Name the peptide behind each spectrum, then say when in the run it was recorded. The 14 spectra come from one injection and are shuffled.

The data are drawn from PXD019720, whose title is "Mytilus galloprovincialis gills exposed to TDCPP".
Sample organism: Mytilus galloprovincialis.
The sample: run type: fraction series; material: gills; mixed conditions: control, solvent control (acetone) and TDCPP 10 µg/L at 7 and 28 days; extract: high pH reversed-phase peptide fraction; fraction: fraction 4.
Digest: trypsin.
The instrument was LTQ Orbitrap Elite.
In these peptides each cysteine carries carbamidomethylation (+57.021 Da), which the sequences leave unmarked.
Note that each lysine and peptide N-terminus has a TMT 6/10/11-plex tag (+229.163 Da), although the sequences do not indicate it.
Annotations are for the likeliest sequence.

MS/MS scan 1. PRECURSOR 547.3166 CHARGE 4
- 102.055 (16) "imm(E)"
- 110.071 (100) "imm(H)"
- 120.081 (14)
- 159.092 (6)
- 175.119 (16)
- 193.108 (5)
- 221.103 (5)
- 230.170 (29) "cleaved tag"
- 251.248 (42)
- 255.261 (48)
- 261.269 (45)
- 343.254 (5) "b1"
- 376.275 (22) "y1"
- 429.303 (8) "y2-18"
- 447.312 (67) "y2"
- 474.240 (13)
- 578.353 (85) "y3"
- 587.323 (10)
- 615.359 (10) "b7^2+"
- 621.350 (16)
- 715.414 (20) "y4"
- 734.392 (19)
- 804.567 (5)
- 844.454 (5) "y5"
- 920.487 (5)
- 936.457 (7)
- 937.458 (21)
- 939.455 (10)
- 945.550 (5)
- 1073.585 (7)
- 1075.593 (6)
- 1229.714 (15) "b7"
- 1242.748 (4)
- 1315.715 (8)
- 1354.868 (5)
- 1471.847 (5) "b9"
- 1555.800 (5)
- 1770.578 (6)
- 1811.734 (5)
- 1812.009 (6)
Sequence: LKAEAEEIEHMAK
Reliability: very strong, 99%
Recorded at 130.9 min

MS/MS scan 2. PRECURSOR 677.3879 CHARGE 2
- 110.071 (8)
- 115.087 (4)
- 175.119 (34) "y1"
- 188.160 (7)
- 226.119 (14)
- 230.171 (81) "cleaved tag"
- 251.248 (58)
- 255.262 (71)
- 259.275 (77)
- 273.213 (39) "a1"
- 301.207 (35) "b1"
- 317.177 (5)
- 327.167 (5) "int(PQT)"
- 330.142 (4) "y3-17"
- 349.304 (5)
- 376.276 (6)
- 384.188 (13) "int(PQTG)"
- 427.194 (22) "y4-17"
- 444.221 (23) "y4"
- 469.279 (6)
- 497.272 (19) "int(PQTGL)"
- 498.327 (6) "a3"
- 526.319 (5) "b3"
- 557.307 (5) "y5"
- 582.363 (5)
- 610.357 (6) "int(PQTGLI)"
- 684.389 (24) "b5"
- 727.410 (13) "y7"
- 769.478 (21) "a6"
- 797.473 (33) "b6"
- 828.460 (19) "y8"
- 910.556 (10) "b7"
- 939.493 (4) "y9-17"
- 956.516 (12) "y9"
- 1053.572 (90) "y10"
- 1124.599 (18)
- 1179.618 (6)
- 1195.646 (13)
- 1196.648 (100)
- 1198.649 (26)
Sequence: APQTGLIPGDR
Reliability: very strong, 99%
Recorded at 92.8 min

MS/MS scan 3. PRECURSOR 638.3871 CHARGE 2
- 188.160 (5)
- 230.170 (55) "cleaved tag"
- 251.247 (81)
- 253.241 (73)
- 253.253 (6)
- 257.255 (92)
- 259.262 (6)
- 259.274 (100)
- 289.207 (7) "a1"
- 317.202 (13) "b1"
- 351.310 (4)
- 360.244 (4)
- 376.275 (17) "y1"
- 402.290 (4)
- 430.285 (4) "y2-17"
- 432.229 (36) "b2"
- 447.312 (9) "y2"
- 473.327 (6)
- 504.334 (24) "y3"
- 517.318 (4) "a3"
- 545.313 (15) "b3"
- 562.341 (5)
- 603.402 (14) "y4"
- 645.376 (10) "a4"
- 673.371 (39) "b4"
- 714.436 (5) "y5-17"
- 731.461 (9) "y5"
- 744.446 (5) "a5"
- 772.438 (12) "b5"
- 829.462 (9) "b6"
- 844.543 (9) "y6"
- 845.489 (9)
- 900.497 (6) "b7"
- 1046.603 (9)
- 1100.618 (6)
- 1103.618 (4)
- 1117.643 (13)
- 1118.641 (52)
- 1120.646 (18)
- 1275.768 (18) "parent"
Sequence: SDLQVGAK
Reliability: very strong, 99%
Recorded at 79.7 min

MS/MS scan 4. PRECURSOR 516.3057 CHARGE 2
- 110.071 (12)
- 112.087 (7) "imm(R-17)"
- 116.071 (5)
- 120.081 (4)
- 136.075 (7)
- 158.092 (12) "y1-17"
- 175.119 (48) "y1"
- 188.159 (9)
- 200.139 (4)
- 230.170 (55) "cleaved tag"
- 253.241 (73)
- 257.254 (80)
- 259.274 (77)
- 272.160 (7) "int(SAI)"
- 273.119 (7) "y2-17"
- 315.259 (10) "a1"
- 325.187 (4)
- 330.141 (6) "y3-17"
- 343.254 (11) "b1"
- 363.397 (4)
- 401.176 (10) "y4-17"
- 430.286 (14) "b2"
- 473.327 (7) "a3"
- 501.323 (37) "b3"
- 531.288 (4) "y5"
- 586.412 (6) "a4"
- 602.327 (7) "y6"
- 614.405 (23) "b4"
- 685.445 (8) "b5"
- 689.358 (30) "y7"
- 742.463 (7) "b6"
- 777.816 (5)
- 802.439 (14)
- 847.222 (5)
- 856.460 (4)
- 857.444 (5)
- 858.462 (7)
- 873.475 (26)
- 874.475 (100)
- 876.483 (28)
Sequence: LSAIAGDR
Reliability: very strong, 99%
Recorded at 82.4 min

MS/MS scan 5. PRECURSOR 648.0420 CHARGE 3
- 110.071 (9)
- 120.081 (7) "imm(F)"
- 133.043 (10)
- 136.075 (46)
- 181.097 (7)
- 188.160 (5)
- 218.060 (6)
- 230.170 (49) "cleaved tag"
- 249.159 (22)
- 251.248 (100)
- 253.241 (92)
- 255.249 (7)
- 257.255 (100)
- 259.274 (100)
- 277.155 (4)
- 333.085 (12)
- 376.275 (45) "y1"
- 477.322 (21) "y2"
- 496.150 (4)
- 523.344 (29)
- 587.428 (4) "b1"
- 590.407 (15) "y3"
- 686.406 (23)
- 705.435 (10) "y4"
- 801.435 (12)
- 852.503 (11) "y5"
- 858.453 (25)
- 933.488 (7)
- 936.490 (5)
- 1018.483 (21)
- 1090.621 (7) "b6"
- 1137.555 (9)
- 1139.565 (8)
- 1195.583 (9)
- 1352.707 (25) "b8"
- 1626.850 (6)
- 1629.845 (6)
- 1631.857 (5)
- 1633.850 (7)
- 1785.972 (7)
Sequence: KGETTDFDITK
Reliability: very strong, 99%
Recorded at 100.9 min

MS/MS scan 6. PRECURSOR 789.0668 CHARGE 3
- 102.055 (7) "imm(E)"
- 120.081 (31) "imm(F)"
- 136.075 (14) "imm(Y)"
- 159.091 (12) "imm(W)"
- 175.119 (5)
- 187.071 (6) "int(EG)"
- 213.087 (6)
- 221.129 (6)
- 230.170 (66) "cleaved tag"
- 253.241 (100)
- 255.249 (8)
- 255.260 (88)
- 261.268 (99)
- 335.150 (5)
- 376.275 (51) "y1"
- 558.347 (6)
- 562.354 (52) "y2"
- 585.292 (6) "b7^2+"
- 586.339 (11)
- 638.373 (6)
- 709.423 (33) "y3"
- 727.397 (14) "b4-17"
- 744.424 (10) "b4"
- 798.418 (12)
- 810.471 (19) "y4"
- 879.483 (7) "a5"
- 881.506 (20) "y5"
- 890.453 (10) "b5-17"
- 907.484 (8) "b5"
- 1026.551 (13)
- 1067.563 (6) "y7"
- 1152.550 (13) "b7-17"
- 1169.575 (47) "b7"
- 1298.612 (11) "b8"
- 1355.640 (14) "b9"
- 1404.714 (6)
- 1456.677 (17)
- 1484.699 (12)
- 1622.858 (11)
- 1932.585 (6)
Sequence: RTQEYFDEGEATFWK
Reliability: very strong, 99%
Recorded at 141.8 min

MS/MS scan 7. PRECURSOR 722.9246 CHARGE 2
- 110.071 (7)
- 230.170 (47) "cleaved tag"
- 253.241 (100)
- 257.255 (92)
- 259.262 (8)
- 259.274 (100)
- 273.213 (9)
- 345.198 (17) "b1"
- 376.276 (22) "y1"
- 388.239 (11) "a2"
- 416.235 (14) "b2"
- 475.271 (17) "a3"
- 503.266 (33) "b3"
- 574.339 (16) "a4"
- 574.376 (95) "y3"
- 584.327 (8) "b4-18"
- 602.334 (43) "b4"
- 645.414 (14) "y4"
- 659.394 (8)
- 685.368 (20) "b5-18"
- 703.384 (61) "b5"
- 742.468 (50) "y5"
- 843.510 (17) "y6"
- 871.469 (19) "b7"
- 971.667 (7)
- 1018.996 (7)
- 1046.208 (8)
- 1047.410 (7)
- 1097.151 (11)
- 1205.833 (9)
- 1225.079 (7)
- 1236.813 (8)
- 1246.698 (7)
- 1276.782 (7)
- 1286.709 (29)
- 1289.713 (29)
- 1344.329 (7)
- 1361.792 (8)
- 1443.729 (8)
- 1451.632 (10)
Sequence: DASVTPAPTK
Reliability: very strong, 99%
Recorded at 71.3 min

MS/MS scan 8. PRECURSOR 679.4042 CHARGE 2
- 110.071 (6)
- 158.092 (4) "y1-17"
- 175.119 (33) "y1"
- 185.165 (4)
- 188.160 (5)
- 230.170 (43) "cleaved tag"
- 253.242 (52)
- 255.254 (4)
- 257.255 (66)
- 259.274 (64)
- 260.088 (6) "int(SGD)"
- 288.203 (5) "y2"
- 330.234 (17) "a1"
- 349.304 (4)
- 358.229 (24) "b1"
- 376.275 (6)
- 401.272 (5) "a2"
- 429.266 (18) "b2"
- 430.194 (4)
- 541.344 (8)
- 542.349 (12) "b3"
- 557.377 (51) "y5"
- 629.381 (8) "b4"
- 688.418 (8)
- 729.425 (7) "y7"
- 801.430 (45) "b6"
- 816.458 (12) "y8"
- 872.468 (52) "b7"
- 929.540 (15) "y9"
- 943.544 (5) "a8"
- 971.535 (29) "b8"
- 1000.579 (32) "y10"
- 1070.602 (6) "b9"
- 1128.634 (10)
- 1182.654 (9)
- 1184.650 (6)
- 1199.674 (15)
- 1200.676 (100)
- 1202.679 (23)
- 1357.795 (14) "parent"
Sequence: QALSGDAVVIR
Reliability: very strong, 99%
Recorded at 97.6 min

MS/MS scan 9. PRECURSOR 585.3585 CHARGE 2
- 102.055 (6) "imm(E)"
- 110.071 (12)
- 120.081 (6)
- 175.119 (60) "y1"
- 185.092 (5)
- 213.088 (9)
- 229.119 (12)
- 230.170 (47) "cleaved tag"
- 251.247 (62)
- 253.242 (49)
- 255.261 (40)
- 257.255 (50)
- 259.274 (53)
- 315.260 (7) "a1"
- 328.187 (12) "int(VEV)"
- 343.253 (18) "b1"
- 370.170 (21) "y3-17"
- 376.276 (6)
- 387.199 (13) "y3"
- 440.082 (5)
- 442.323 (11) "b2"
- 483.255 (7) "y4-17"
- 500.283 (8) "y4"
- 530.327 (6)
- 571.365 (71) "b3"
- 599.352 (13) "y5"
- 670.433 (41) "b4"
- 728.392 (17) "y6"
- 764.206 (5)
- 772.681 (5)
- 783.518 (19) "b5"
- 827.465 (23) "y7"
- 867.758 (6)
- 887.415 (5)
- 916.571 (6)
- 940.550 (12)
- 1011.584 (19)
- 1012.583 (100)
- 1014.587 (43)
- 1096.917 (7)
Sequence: LVEVLPDR
Reliability: very strong, 99%
Recorded at 122.1 min

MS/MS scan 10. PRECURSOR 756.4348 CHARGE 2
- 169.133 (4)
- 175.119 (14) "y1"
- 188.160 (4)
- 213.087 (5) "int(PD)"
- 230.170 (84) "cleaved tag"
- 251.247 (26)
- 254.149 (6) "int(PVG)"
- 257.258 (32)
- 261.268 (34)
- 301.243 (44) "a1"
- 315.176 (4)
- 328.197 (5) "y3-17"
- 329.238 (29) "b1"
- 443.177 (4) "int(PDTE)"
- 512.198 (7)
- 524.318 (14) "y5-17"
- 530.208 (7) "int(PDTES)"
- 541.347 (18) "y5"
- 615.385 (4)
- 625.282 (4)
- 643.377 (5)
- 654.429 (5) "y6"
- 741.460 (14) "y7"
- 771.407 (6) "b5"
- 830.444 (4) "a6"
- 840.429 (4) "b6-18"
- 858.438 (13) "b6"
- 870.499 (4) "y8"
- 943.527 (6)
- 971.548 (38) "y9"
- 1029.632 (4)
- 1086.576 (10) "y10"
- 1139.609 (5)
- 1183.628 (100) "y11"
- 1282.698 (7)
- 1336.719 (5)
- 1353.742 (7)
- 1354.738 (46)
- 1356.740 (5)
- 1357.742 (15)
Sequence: VPDTESIPVGLR
Reliability: very strong, 99%
Recorded at 130.1 min

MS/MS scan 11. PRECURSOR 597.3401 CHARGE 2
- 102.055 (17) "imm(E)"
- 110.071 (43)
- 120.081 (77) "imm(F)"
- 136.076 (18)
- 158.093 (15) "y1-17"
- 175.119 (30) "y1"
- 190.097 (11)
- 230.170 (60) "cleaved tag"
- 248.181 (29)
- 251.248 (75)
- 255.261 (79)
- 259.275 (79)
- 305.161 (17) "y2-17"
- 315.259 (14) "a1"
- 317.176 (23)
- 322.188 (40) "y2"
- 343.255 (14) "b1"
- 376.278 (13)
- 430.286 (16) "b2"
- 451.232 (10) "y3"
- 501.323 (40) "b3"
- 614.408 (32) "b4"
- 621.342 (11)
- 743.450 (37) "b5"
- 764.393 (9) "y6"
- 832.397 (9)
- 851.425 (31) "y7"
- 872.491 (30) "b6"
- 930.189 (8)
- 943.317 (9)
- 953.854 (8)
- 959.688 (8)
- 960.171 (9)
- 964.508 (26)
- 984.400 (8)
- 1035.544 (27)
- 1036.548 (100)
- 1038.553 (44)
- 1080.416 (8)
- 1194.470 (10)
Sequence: LSALEEFR
Reliability: very strong, 99%
Recorded at 137.2 min

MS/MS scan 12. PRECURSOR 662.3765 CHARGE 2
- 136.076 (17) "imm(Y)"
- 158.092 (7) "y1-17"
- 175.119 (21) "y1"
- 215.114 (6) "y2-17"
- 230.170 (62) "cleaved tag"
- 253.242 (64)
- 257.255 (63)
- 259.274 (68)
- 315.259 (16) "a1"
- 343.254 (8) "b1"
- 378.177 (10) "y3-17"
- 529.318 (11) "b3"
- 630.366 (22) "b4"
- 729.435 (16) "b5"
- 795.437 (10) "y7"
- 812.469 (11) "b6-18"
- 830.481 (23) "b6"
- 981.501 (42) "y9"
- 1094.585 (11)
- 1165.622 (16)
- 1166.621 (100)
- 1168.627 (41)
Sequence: IGETVTVYGR
Reliability: very strong, 99%
Recorded at 102.3 min

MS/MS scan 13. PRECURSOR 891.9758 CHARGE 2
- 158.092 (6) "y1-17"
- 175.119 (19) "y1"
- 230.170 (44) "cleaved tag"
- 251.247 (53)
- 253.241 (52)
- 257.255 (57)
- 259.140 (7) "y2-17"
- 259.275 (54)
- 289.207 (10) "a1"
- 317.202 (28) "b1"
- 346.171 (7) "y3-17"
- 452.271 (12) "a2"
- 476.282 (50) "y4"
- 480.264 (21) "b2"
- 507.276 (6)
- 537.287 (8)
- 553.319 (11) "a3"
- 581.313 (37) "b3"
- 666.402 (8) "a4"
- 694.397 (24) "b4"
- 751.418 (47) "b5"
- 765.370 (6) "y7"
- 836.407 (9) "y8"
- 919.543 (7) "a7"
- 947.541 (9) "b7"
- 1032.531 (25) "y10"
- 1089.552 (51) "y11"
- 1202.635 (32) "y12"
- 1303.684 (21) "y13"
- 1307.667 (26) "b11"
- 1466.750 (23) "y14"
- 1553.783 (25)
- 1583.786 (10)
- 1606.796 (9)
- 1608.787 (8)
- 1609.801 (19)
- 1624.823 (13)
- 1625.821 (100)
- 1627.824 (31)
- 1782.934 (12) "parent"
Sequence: SYTLGPVASSDLSTR
Reliability: very strong, 99%
Recorded at 120.2 min

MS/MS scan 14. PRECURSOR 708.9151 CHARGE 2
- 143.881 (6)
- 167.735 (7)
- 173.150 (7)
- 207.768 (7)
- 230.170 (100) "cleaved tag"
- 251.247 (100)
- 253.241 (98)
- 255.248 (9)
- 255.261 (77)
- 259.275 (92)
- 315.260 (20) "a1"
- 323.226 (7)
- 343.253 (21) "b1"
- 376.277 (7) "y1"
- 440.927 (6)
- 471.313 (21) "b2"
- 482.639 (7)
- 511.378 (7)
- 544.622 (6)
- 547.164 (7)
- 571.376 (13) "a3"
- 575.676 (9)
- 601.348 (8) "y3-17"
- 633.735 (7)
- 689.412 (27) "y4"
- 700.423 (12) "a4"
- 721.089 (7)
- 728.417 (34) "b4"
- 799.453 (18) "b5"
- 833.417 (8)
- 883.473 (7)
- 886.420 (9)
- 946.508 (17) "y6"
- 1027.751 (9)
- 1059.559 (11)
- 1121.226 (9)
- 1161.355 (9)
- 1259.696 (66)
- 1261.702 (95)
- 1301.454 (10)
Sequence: LQQEANQK
Reliability: very strong, 98%
Recorded at 59.3 min